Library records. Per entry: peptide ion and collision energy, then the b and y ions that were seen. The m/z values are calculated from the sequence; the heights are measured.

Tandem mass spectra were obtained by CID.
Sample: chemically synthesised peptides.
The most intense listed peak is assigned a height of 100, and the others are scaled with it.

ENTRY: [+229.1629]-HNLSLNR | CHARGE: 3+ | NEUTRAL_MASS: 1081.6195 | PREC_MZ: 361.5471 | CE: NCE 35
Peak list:
- 175.119: 3% [y1+]
- 184.118: 2% [b1++]
- 201.627: 2% [y3++]
- 241.140: 47% [b2++]
- 245.143: 1% [y4++]
- 289.162: 11% [y2+]
- 297.682: 68% [b3++]
- 301.685: 2% [y5++]
- 341.198: 27% [b4++]
- 367.229: 19% [b1+]
- 402.246: 34% [y3+]
- 481.272: 24% [b2+]
- 489.278: 100% [y4+]
- 594.356: 1% [b3+]
- 602.362: 6% [y5+]
//

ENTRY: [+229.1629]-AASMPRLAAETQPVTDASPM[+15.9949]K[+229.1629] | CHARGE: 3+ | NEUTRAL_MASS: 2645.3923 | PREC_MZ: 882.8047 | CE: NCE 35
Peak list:
- 376.276: 33% [y1+]
- 620.364: 67% [y3+]
- 707.396: 50% [y4+]
- 728.893: 83% [b12++]
- 777.419: 17% [b13++]
- 778.433: 100% [y5+]
- 826.953: 33% [b14++]
- 934.991: 83% [b16++]
- 994.508: 33% [y7+]
- 1014.025: 33% [b18++]
- 1190.629: 33% [y9+]
- 1456.778: 33% [b12+]
//

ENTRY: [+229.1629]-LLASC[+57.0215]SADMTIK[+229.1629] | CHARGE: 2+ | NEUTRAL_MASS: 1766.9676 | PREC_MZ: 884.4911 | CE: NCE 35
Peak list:
- 343.254: 29% [b1+]
- 376.276: 35% [y1+]
- 456.338: 42% [b2+]
- 489.360: 19% [y2+]
- 527.375: 37% [b3+]
- 590.407: 18% [y3+]
- 614.407: 16% [b4+]
- 713.368: 2% [y11++]
- 721.448: 100% [y4+]
- 774.438: 14% [b5+]
- 836.475: 20% [y5+]
- 861.470: 20% [b6+]
- 907.512: 11% [y6+]
- 932.507: 12% [b7+]
- 994.544: 24% [y7+]
- 1047.534: 92% [b8+]
- 1154.575: 19% [y8+]
- 1178.575: 13% [b9+]
- 1241.607: 47% [y9+]
- 1279.622: 20% [b10+]
- 1312.644: 36% [y10+]
- 1392.706: 13% [b11+]
- 1425.728: 30% [y11+]
//

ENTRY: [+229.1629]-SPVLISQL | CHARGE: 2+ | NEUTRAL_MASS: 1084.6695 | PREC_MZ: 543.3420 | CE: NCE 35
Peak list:
- 260.160: 5% [y2+]
- 317.202: 1% [b1+]
- 347.193: 44% [y3+]
- 414.255: 24% [b2+]
- 460.277: 7% [y4+]
- 513.323: 8% [b3+]
- 573.361: 5% [y5+]
- 626.407: 23% [b4+]
- 672.429: 2% [y6+]
- 739.492: 100% [b5+]
- 769.482: 1% [y7+]
- 826.524: 12% [b6+]
- 954.582: 2% [b7+]
//

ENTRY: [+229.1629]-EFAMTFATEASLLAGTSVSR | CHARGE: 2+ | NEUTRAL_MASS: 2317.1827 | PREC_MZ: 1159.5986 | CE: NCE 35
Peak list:
- 359.213: 29% [b1+]
- 361.219: 1% [y3+]
- 448.251: 4% [y4+]
- 506.281: 44% [b2+]
- 531.301: 5% [y11++]
- 549.299: 14% [y5+]
- 577.318: 67% [b3+]
- 606.321: 29% [y6+]
- 677.358: 40% [y7+]
- 708.359: 59% [b4+]
- 755.399: 6% [y15++]
- 790.442: 37% [y8+]
- 805.923: 3% [y16++]
- 809.406: 59% [b5+]
- 871.443: 2% [y17++]
- 903.526: 26% [y9+]
- 956.475: 52% [b6+]
- 980.496: 1% [y19++]
- 990.558: 40% [y10+]
- 1027.512: 73% [b7+]
- 1061.595: 77% [y11+]
- 1128.560: 89% [b8+]
- 1190.638: 39% [y12+]
- 1257.602: 33% [b9+]
- 1291.685: 80% [y13+]
- 1328.639: 34% [b10+]
- 1362.722: 100% [y14+]
- 1415.671: 22% [b11+]
- 1509.791: 76% [y15+]
- 1528.755: 8% [b12+]
- 1610.838: 69% [y16+]
- 1641.840: 22% [b13+]
- 1712.877: 13% [b14+]
- 1741.879: 45% [y17+]
- 1769.898: 4% [b15+]
- 1812.916: 27% [y18+]
- 1870.946: 2% [b16+]
- 1959.984: 26% [y19+]
//

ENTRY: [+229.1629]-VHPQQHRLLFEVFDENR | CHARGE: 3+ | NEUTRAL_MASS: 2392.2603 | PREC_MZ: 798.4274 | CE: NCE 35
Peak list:
- 289.162: 13% [y2+]
- 329.239: 15% [b1+]
- 418.204: 28% [y3+]
- 466.298: 20% [b2+]
- 478.767: 1% [b6++]
- 528.243: 1% [y8++]
- 533.231: 3% [y4+]
- 556.817: 9% [b7++]
- 563.350: 2% [b3+]
- 584.785: 2% [y9++]
- 613.359: 5% [b8++]
- 641.327: 3% [y10++]
- 669.901: 8% [b9++]
- 680.300: 5% [y5+]
- 691.409: 8% [b4+]
- 719.378: 4% [y11++]
- 743.436: 8% [b10++]
- 779.368: 23% [y6+]
- 787.907: 9% [y12++]
- 807.957: 9% [b11++]
- 819.467: 4% [b5+]
- 851.937: 2% [y13++]
- 857.491: 16% [b12++]
- 908.411: 5% [y7+]
- 915.966: 3% [y14++]
- 931.025: 10% [b13++]
- 956.526: 10% [b6+]
- 964.492: 49% [y15++]
- 988.539: 100% [b14++]
- 1033.022: 52% [y16++]
- 1053.060: 40% [b15++]
- 1055.479: 8% [y8+]
- 1110.082: 11% [b16++]
- 1112.627: 2% [b7+]
- 1168.563: 5% [y9+]
- 1281.647: 5% [y10+]
- 1437.749: 4% [y11+]
//

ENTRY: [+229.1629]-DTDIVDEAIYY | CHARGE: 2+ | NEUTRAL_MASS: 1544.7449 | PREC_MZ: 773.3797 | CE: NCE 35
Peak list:
- 345.197: 51% [b1+]
- 458.229: 6% [y3+]
- 529.266: 6% [y4+]
- 561.272: 6% [b3+]
- 674.356: 23% [b4+]
- 888.451: 3% [b6+]
- 1017.494: 9% [b7+]
- 1088.531: 31% [b8+]
- 1201.615: 100% [b9+]
//

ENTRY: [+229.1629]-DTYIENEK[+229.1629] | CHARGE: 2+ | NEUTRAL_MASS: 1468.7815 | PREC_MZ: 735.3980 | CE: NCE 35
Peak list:
- 345.197: 61% [b1+]
- 374.706: 3% [y4++]
- 376.276: 61% [y1+]
- 446.245: 35% [b2+]
- 505.318: 29% [y2+]
- 563.303: 4% [y7++]
- 609.308: 80% [b3+]
- 619.361: 100% [y3+]
- 722.392: 72% [b4+]
- 748.404: 66% [y4+]
- 851.435: 86% [b5+]
- 861.488: 75% [y5+]
- 965.478: 33% [b6+]
- 1024.551: 56% [y6+]
- 1094.520: 67% [b7+]
- 1125.599: 94% [y7+]
//

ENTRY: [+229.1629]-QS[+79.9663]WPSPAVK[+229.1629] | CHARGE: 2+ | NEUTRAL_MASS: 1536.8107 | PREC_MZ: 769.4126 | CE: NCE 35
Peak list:
- 358.229: 18% [b1+]
- 376.276: 24% [y1+]
- 475.344: 8% [y2+]
- 507.303: 1% [y7++]
- 525.227: 7% [b2+]
- 546.381: 1% [y3+]
- 643.434: 34% [y4+]
- 711.306: 34% [b3+]
- 730.466: 8% [y5+]
- 827.519: 100% [y6+]
- 895.391: 2% [b5+]
- 1013.598: 62% [y7+]
- 1063.481: 5% [b7+]
- 1162.550: 14% [b8+]
- 1180.596: 3% [y8+]
//

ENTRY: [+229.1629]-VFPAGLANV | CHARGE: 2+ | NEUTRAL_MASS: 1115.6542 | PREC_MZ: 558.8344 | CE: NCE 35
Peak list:
- 232.129: 44% [y2+]
- 303.166: 33% [y3+]
- 329.239: 5% [b1+]
- 416.250: 8% [y4+]
- 473.272: 18% [y5+]
- 476.307: 41% [b2+]
- 544.309: 33% [y6+]
- 641.362: 28% [y7+]
- 644.397: 23% [b4+]
- 701.418: 54% [b5+]
- 788.430: 8% [y8+]
- 814.502: 97% [b6+]
- 885.540: 100% [b7+]
- 999.582: 5% [b8+]
//

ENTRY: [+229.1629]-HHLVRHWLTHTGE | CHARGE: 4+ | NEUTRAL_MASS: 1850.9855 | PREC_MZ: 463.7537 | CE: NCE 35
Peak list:
- 148.060: 11% [y1+]
- 205.082: 11% [y2+]
- 239.485: 4% [b4+++]
- 252.648: 34% [b2++]
- 291.519: 2% [b5+++]
- 306.130: 19% [y3+]
- 309.190: 21% [b3++]
- 327.491: 6% [y8+++]
- 337.205: 9% [b6+++]
- 358.724: 15% [b4++]
- 367.229: 70% [b1+]
- 379.525: 9% [y9+++]
- 399.231: 26% [b7+++]
- 412.548: 49% [y10+++]
- 422.203: 85% [y7++]
- 436.774: 47% [b5++]
- 443.188: 100% [y4+]
- 470.609: 4% [b9+++]
- 490.733: 30% [y8++]
- 495.928: 79% [y12+++]
- 504.288: 45% [b2+]
- 505.304: 34% [b6++]
- 516.295: 79% [b10+++]
- 544.236: 62% [y5+]
- 549.978: 28% [b11+++]
- 568.783: 21% [y9++]
- 598.344: 11% [b7++]
- 617.372: 15% [b3+]
- 618.318: 70% [y10++]
- 654.886: 17% [b8++]
- 657.320: 13% [y6+]
- 674.860: 53% [y11++]
- 705.409: 21% [b9++]
- 743.389: 6% [y12++]
- 773.939: 4% [b10++]
//

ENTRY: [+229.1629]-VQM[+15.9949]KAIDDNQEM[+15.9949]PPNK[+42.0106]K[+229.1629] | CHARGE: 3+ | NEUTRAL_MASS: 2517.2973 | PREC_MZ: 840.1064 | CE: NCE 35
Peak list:
- 330.716: 1% [y3++]
- 376.276: 18% [y1+]
- 379.242: 10% [y4++]
- 427.768: 77% [y5++]
- 457.297: 1% [b2+]
- 458.778: 2% [b6++]
- 501.286: 15% [y6++]
- 516.292: 1% [b7++]
- 546.381: 9% [y2+]
- 565.807: 4% [y7++]
- 573.805: 1% [b8++]
- 604.333: 2% [b3+]
- 629.837: 4% [y8++]
- 630.826: 4% [b9++]
- 660.424: 11% [y3+]
- 686.858: 10% [y9++]
- 694.856: 6% [b10++]
- 732.428: 7% [b4+]
- 744.372: 5% [y10++]
- 757.477: 17% [y4+]
- 759.377: 22% [b11++]
- 801.885: 22% [y11++]
- 803.465: 5% [b5+]
- 854.530: 100% [y5+]
- 881.421: 2% [b13++]
- 893.946: 1% [y13++]
- 916.549: 9% [b6+]
- 929.947: 1% [b14++]
- 957.993: 1% [y14++]
- 986.969: 3% [b15++]
- 1001.565: 14% [y6+]
- 1031.576: 6% [b7+]
- 1072.022: 16% [b16++]
- 1130.608: 5% [y7+]
- 1146.603: 6% [b8+]
- 1260.646: 4% [b9+]
- 1372.709: 3% [y9+]
- 1388.704: 3% [b10+]
- 1517.747: 5% [b11+]
- 1602.763: 2% [y11+]
- 1664.782: 13% [b12+]
//